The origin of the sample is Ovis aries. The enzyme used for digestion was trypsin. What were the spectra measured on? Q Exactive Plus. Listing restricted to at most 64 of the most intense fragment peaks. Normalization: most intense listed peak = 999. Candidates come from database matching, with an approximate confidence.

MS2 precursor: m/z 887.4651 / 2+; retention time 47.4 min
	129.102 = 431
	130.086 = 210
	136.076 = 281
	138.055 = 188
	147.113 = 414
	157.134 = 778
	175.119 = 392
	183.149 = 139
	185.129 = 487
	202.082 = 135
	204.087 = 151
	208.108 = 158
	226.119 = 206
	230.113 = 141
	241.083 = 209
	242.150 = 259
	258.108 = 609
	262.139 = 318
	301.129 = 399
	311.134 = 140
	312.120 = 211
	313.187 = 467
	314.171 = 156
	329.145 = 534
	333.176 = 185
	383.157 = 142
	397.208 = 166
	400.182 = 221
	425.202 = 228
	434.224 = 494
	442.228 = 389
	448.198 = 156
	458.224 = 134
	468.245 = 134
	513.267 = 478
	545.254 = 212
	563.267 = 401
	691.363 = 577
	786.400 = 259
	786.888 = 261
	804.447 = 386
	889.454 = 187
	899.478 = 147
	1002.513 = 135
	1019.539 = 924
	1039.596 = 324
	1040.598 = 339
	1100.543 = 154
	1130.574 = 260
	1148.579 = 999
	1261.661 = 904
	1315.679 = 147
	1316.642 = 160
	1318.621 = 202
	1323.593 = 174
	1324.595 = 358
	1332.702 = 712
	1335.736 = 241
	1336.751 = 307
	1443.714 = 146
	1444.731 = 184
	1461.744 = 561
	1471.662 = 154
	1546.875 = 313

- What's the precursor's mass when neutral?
  The value is 1772.916 Da, the product of (m/z − 1.00728) and 2.

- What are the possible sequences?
  ALQEALESQLKETADK (confidence 0.99)

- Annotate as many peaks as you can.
  129.102 is y1-18, 130.086 is y1-17, 147.113 is y1, 157.134 is a2, 185.129 is b2, 230.113 is QE-28 internal, 242.150 is LQ internal, 258.108 is QE internal, 262.139 is y2, 311.134 is QEA-18 internal, 313.187 is b3, 314.171 is EAL internal, 329.145 is QEA internal, 333.176 is y3, 425.202 is b4-17, 434.224 is y4, 442.228 is b4, 458.224 is LESQ internal, 513.267 is b5, 545.254 is y5-18, 563.267 is y5, 691.363 is y6, 786.400 is y14-18^2+, 786.888 is y14-17^2+, 804.447 is y7, 1002.513 is y9-17, 1019.539 is y9, 1130.574 is y10-18, 1148.579 is y10, 1261.661 is y11, 1315.679 is y12-17, 1332.702 is y12, 1461.744 is y13

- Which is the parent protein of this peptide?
  Leucine zipper protein 2 (LUZP2, A0AC11CNN8), residues 89 to 104.

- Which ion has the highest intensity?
  m/z 1148.579 represents y10, namely the last 10 residues (ESQLKETADK), charge 1+.

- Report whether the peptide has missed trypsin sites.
  n = 1; after K11.

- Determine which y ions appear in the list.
  y1, y2, y3, y4, y5, y6, y7, y9, y10, y11, y12 and y13.